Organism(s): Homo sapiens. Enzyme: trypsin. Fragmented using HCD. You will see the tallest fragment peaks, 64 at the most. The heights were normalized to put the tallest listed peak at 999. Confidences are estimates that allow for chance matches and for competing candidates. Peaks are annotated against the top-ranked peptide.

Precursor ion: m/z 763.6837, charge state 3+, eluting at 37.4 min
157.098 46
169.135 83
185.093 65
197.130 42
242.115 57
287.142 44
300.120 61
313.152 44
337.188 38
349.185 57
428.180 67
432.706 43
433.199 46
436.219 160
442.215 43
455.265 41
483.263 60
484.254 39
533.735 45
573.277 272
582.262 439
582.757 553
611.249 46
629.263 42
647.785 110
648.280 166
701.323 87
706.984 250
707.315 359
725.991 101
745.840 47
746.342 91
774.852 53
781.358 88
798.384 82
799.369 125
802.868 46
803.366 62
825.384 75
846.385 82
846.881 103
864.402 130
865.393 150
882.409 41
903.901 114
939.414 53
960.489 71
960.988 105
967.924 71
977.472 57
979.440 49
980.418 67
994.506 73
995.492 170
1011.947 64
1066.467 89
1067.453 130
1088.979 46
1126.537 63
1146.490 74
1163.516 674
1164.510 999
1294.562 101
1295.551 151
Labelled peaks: {"int. PS-CO": 157.098, "int. PV-CO": 169.135, "int. PS": 185.093, "int. PV": 197.130, "int. GPS": 242.115, "y5++": 287.142, "int. PSD": 300.120, "int. PSGA": 313.152, "b4-H2O": 337.188, "y3": 349.185, "int. PSGAN(+0.98)": 428.180, "y7++": 432.706, "y4": 436.219, "a6": 455.265, "b6": 483.263, "y9++": 533.735, "y5": 573.277, "y10++": 582.262, "y11++": 647.785, "y21+++": 706.984, "y21+++ isotope": 707.315, "y22+++": 725.991, "y13++": 745.840, "b10-H2O": 781.358, "b10": 799.369, "y15++": 802.868, "y15++ isotope": 803.366, "y16++": 846.385, "y16++ isotope": 846.881, "y7": 864.402, "y17++": 903.901, "y18++": 939.414, "y19++": 967.924, "b12-H2O": 977.472, "y8": 979.440, "b12": 995.492, "y9": 1066.467, "b13": 1126.537, "y10-NH3": 1146.490, "y10": 1163.516, "y11": 1294.562}
Peptide call: LGPSGAN(+0.98)SGGPVMPSDYQHSSSR - high; or LGPSGANSGGPVMPSDYQ(+0.98)HSSSR - very low
Formula: C94H145N29O36S
Calculated monoisotopic mass: 2288.0128 Da
Protein match: Cyclin-dependent kinase 19 (CDK19, Q9BWU1)
Species: Homo sapiens
Neutral mass: 2288.029 Da